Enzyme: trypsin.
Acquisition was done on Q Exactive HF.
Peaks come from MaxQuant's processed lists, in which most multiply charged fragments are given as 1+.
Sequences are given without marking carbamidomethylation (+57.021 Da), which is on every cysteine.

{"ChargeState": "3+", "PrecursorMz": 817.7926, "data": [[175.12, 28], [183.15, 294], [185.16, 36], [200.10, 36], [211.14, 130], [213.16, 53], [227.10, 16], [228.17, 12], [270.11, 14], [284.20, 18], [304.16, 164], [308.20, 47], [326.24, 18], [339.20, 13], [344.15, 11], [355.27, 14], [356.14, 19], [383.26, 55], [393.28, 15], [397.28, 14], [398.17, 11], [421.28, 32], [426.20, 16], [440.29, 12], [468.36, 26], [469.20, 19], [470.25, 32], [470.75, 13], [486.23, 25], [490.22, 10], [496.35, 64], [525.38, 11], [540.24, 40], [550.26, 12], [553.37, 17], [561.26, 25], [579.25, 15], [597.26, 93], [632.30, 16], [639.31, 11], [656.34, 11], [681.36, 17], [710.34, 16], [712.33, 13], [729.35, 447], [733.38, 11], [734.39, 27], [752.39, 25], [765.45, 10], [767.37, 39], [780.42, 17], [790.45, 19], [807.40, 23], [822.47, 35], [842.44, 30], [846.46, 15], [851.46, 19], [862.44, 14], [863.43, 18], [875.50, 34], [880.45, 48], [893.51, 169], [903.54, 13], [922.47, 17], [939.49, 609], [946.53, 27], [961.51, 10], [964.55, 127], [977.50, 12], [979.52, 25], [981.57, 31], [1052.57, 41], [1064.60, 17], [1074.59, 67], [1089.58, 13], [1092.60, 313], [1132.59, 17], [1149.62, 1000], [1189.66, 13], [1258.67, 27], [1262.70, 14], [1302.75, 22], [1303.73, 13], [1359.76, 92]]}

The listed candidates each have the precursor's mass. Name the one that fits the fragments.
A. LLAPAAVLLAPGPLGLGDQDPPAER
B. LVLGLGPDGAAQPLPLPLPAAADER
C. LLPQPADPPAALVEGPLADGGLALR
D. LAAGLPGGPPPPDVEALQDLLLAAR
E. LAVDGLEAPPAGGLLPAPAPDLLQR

B, peptide LVLGLGPDGAAQPLPLPLPAAADER.

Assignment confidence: near certain, 99%
Marked peaks: 175.12 -> y_1 | 183.15 -> int PL-28 | 185.16 -> a_2 | 200.10 -> int AQ | 211.14 -> int PL | 213.16 -> b_2 | 270.11 -> int GPD | 284.20 -> int LGL | 304.16 -> y_2 | 308.20 -> int PLP | 326.24 -> b_3 | 339.20 -> int QPL | 355.27 -> a_4 | 383.26 -> b_4 | 421.28 -> int PLPL | 426.20 -> int PAAAD | 468.36 -> a_5 | 470.25 -> y_9(2+) | 490.22 -> y_4 | 496.35 -> b_5 | 540.24 -> int PDGAAQ | 553.37 -> b_6 | 561.26 -> y_5 | 632.30 -> y_6 | 712.33 -> y_7-17 | 729.35 -> y_7 | 765.45 -> b_8 | 822.47 -> b_9 | 842.44 -> y_8 | 875.50 -> b_10-18 | 893.51 -> b_10 | 922.47 -> y_9-17 | 939.49 -> y_9 | 946.53 -> b_11-18 | 964.55 -> b_11 | 1052.57 -> y_10 | 1074.59 -> b_12-18 | 1092.60 -> b_12 | 1149.62 -> y_11 | 1189.66 -> b_13 | 1262.70 -> y_12 | 1302.75 -> b_14 | 1359.76 -> y_13